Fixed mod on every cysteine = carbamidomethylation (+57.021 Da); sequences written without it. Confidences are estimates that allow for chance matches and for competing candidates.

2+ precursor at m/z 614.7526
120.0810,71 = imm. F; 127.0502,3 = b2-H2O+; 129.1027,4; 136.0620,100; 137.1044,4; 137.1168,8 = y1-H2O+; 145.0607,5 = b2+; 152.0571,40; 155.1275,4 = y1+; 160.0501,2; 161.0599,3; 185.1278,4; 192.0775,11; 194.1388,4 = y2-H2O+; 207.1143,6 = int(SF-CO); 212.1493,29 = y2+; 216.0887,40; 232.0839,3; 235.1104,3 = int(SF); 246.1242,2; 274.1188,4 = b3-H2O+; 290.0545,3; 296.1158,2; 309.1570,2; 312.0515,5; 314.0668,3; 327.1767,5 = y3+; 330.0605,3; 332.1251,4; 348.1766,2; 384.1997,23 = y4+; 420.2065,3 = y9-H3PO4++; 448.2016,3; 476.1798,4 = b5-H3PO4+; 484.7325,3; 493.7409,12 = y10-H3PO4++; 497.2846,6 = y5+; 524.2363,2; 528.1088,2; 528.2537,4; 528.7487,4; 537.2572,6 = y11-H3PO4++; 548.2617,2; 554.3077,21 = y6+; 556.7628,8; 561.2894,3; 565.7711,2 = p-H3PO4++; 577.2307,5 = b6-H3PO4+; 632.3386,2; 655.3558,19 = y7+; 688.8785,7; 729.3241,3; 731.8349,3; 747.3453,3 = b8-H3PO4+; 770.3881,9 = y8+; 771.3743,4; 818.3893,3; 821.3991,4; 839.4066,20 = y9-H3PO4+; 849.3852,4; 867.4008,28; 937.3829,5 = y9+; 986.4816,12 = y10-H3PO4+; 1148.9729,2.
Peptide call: GSFS(+79.97)DTGLGDGK(+8.01) 99%
Mods: phosphorylation on S4 and a heavy SILAC label on K12
Chemical formula: C41[13C]6H74N11[15N]2O23P
Matched intensity: 47%
Protein's organism: Homo sapiens
Precursor neutral mass: 1227.491 Da

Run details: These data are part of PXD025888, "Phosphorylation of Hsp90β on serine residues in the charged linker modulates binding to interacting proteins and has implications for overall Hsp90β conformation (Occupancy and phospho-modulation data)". Sample species: Homo sapiens. The mass spectrometer used for acquisition was Orbitrap Fusion.